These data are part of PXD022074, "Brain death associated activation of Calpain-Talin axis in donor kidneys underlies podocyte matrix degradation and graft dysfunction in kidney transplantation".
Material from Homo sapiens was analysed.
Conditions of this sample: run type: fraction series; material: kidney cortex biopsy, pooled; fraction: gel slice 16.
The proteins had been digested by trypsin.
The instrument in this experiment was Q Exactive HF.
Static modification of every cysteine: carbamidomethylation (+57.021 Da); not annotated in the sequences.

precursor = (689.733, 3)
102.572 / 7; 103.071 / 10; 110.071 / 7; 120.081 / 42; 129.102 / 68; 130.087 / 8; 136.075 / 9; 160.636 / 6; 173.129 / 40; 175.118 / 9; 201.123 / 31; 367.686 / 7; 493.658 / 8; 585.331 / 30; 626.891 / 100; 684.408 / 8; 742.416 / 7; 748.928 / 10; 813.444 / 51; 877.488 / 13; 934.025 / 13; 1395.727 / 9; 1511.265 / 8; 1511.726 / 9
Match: SLLKEEDPAVLISEVLRR
Confidence: 90%
Also possible: -
Modified residues: none; Formula: C91H159N25O29; Intensity explained: 61%; Cleavages seen: 7 of 17; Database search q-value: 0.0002; Taxon: Homo sapiens; Observed mass: 2066.177 Da
Assignments: 626.891 [y11++], 813.444 [y14++], 173.129 [a2+], 201.123 [b2+], 585.331 [y15+++], 934.025 [y16++], 877.488 [y15++], 748.928 [y13++], 175.118 [y1+], 684.408 [y12++], 742.416 [y6-NH3+]